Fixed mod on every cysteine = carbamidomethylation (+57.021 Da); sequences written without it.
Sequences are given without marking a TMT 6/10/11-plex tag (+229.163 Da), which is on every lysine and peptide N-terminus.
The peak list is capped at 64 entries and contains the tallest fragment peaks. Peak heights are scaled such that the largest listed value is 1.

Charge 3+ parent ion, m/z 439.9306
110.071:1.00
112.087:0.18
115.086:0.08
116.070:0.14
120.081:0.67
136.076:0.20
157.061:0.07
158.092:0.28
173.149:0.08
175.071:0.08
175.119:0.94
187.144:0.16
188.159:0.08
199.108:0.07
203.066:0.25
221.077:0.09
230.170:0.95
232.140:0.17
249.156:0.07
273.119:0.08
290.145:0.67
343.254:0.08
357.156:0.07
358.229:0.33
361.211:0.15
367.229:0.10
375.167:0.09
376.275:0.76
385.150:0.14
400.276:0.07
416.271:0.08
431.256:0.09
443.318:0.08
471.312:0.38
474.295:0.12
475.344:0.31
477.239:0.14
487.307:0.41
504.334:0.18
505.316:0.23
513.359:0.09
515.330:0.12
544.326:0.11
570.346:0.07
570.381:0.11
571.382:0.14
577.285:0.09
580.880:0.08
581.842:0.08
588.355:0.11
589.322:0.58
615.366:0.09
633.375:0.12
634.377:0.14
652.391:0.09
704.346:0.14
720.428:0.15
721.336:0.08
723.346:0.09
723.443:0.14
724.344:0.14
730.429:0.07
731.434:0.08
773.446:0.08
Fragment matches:
| m/z | ion |
|---|---|
| 230.170 | cleaved tag |
| 376.275 | y1 |
| 416.271 | b2 |
| 487.307 | b3 |
| 504.334 | y2 |
| 570.346 | b4-H2O |
| 588.355 | b4 |
| 615.366 | y3-H2O |
| 633.375 | y3 |
| 730.429 | y4 |
Candidate: SVATPEQK - probable
Chemical formula: C52[13C]8H102N12[15N]2O18; Calculated monoisotopic mass: 1316.7706 Da; Mass error: -0.4 ppm; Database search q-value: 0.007; Residues the ladder does not order: S1-V2

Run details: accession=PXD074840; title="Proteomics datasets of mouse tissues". Organism: Mus musculus. The sample: strain: C57BL/6N; sex: male and female mixed in TMT set. The protein sample was treated with trypsin for digestion. Which instrument and fragmentation? Orbitrap Exploris 240 and HCD.